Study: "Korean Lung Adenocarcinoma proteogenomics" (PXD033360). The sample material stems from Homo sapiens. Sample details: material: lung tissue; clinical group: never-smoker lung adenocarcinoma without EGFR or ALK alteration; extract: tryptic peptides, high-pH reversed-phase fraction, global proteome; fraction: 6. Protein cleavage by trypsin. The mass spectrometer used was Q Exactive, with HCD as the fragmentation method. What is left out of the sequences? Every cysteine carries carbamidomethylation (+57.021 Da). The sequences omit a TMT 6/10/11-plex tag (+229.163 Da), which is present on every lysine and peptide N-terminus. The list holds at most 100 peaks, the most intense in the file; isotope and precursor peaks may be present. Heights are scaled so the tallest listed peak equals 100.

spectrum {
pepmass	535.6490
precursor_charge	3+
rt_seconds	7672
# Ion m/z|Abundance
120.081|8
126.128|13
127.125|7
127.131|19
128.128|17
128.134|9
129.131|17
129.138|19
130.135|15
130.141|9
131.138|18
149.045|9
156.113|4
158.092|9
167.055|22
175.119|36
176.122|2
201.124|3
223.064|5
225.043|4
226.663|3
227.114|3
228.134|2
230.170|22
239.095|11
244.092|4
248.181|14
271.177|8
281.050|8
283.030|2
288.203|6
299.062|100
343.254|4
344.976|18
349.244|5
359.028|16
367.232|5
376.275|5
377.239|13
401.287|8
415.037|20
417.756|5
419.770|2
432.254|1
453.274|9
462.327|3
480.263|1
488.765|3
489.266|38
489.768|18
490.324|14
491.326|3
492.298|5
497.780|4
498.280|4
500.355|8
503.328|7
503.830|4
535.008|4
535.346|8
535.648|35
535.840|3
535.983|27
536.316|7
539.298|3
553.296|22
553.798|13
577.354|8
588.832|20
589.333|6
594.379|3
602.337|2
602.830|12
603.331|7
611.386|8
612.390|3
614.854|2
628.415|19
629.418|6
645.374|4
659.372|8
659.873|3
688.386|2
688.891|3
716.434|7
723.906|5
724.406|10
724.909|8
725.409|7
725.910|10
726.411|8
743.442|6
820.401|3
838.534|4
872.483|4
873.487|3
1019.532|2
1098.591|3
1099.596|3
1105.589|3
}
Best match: FLSREDQVILR [99%]
Modified residues: only the fixed ones
Calculated monoisotopic mass: 1603.9249 Da
Intensity explained: 57%
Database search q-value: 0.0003
Source protein: Epithelial splicing regulatory protein 2 (ESRP2, Q9H6T0)
Residues: 351-361
Protein's organism: Homo sapiens
Order not shown by the fragments: none
Marked peaks:
- 120.081: imm(F)
- 126.128: reporter ion
- 127.125: reporter ion
- 127.131: reporter ion
- 128.128: reporter ion
- 128.134: reporter ion
- 129.131: reporter ion
- 129.138: reporter ion
- 130.135: reporter ion
- 130.141: reporter ion
- 131.138: reporter ion
- 158.092: y1-NH3
- 175.119: y1
- 176.122: y1 M+1
- 230.170: tag ion
- 271.177: y2-NH3
- 288.203: y2
- 349.244: a1
- 367.232: b4 2+
- 377.239: b1
- 401.287: y3
- 462.327: a2
- 480.263: b6-H2O 2+
- 489.266: b6 2+
- 489.768: b6 2+ M+1
- 490.324: b2
- 491.326: b2 M+1
- 500.355: y4
- 535.648: precursor 3+
- 535.983: precursor 3+ M+1
- 536.316: precursor 3+ M+2
- 553.296: b7 2+
- 553.798: b7 2+ M+1
- 577.354: b3
- 602.830: b8 2+
- 603.331: b8 2+ M+1
- 611.386: y5-NH3
- 612.390: y5-NH3 M+1
- 614.854: y10 2+
- 628.415: y5
- 629.418: y5 M+1
- 659.372: b9 2+
- 659.873: b9 2+ M+1
- 716.434: b4-NH3
- 743.442: y6
- 872.483: y7
- 873.487: y7 M+1
- 1098.591: y9-NH3
- 1099.596: y9-NH3 M+1
- 1105.589: b7